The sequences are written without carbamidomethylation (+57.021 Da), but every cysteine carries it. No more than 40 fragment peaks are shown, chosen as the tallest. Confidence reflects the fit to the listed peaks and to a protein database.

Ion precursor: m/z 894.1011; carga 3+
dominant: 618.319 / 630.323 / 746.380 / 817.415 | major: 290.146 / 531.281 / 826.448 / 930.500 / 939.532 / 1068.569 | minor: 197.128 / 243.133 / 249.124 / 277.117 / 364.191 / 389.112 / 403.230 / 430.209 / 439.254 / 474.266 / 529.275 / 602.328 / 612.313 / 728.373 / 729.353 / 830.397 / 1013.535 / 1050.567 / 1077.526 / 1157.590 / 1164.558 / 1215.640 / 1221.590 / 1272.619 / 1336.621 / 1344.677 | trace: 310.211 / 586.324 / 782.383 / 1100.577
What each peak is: y2 = 290.146, y3 = 403.230, y4 = 474.266, y5 = 531.281, y6 = 618.319, y7 = 746.380, y8 = 817.415, y9 = 930.500, y10 = 1077.526, y11 = 1164.558, y12 = 1221.590, y13 = 1336.621, b6 = 630.323, b8 = 826.448, b9 = 939.532, b10 = 1068.569, b11 = 1215.640, b12 = 1344.677, y7-H2O = 728.373, y7-NH3 = 729.353, y10-CH4SO = 1013.535, y12-CH4SO = 1157.590, y13-CH4SO = 1272.619, b6-H2O = 612.313, b10-H2O = 1050.567, a6 = 602.328, int. VP = 197.128, int. LE = 243.133, int. EF-CO = 249.124, int. EF = 277.117, int. PVL = 310.211, int. PFGQ = 430.209, int. PVLE = 439.254, int. PFGQV = 529.275, int. PVLEF = 586.324
Hits:
1. TPFGQVPVLEFEDGSM[+15.9949]LAQSGAIDR, confident
Formula: C117H182N30O40S | Monoisotopic mass: 2679.2850 Da | Precursor error: -1.3 ppm | Backbone bonds with an ion: 17 of 24 | Species: Chlamydomonas reinhardtii | Neutral mass: 2679.281 Da | Residues the ladder does not order: T1-V6, P7-V8, D24-R25

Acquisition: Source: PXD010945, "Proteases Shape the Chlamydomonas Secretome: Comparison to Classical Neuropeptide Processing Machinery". Sample: Chlamydomonas reinhardtii. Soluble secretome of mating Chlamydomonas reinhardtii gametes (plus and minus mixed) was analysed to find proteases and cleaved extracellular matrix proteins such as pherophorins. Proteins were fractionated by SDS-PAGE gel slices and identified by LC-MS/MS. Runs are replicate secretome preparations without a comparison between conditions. The sample: material: soluble secretome of mating gametes; extract: SDS-PAGE gel slice, tryptic digest. For digestion, trypsin was used. Mass spectrometer: Orbitrap Fusion.